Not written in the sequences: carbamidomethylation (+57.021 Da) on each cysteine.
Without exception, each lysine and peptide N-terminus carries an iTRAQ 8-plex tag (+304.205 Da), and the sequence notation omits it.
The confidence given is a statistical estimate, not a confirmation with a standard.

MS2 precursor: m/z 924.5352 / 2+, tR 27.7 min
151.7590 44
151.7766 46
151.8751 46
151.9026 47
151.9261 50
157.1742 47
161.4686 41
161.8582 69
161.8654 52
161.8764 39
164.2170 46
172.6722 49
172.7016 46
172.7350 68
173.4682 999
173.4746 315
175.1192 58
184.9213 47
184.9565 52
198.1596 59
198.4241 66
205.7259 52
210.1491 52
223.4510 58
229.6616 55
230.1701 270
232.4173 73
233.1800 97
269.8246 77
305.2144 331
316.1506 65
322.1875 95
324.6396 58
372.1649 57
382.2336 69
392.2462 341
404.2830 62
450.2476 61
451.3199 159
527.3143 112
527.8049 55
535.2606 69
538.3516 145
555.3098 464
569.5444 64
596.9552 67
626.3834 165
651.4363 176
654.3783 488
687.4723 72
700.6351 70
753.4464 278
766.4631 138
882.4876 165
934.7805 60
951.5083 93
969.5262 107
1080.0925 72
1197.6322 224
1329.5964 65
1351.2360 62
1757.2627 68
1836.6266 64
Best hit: SYVVESLDISK, 0.99
Modifications: only the fixed ones | Intensity explained: 45% | Bonds covered: 10 of 10 | From protein: Protein SCP160 (SCP160, P06105) | Position in protein: 388-398
Assignments: 305.2144 intact tag, 316.1506 internal VES, 392.2462 b1, 451.3199 y1, 527.3143 a2, 538.3516 y2, 555.3098 b2, 626.3834 a3, 651.4363 y3, 654.3783 b3, 753.4464 b4, 766.4631 y4, 882.4876 b5, 951.5083 b6-H2O, 969.5262 b6, 1197.6322 b8

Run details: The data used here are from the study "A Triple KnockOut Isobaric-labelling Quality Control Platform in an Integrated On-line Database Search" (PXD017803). Sample species: Saccharomyces cerevisiae. Proteolytic enzyme: trypsin. The experiment used HCD for fragmentation.